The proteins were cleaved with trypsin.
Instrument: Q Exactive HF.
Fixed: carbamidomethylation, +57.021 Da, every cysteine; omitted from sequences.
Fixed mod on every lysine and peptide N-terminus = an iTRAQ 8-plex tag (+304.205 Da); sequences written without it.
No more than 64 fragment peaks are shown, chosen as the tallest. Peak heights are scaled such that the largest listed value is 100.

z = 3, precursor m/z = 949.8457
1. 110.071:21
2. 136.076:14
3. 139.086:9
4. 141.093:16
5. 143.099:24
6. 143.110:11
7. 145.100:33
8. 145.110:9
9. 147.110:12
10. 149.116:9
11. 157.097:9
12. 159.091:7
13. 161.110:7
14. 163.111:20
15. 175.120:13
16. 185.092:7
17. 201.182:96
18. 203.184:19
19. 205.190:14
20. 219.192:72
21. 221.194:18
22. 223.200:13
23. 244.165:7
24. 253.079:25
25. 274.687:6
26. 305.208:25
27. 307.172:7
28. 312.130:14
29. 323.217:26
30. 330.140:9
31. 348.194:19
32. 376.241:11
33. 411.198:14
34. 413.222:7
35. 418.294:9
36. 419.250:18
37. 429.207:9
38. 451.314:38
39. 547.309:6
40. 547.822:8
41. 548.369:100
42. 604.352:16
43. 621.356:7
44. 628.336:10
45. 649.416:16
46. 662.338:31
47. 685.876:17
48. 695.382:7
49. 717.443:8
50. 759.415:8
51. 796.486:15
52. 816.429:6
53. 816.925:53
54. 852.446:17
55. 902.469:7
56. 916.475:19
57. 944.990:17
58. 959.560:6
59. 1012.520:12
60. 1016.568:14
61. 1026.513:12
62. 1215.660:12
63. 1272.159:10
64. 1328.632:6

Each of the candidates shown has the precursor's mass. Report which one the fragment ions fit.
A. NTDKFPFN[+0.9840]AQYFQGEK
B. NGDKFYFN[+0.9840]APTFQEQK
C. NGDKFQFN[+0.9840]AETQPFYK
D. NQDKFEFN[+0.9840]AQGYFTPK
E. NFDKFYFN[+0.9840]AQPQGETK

D, NQDKFEFN[+0.9840]AQGYFTPK. b and y ions matched in the spectrum: 2 for A, 2 for B, 3 for C, 19 for D and 2 for E.

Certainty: confident, 98%
Identified fragments: 451.314 y1; 548.369 y2; 274.687 y2^2+; 649.416 y3; 796.486 y4; 1016.568 y6; 1215.660 y8; 419.250 b1; 547.309 b2; 662.338 b3; 547.822 b4^2+; 621.356 b5^2+; 685.876 b6^2+; 759.415 b7^2+; 816.925 b8^2+; 852.446 b9^2+; 916.475 b10^2+; 944.990 b11^2+; 1026.513 b12^2+; 136.076 imm. Y